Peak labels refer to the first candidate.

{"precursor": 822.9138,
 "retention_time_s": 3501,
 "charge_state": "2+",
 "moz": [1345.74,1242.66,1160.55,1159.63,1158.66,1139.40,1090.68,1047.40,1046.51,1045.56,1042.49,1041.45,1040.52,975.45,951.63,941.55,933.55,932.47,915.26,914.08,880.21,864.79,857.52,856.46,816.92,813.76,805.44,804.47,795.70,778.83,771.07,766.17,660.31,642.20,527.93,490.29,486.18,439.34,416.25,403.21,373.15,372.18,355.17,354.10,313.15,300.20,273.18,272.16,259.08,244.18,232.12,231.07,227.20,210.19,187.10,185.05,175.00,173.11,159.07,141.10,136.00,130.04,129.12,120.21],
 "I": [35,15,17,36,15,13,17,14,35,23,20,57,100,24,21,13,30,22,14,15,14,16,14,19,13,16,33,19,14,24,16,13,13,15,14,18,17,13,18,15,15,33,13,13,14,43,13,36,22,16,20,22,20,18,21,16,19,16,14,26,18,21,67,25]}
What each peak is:
175.00: y(1) +R
856.46: y(8)
1040.52: y(10) +PS
1242.66: y(12) +SD
1345.74: y(13) +C
300.20: b(2) +IW
403.21: b(3) +C
272.16: y(2) or a(2)
490.29: y(4) or b(4)
813.76: precursor-18^2
120.21: immonium F
159.07: immonium W
857.52: y(8) M+1
1041.45: y(10) M+1
Putative IDs: {"IWCSDPSPGIVAFPR": "99%"}
Formula: C76H113N19O20S
Matched intensity: 30%
Precursor neutral mass: 1643.813 Da

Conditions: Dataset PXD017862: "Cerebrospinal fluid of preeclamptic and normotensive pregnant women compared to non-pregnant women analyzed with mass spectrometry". The sample originates from Homo sapiens. Sample details: material: cerebrospinal fluid. Digestion of the proteins employed trypsin. Measured on Orbitrap Fusion Lumos (HCD). Fragment m/z values are accurate only to about 0.5.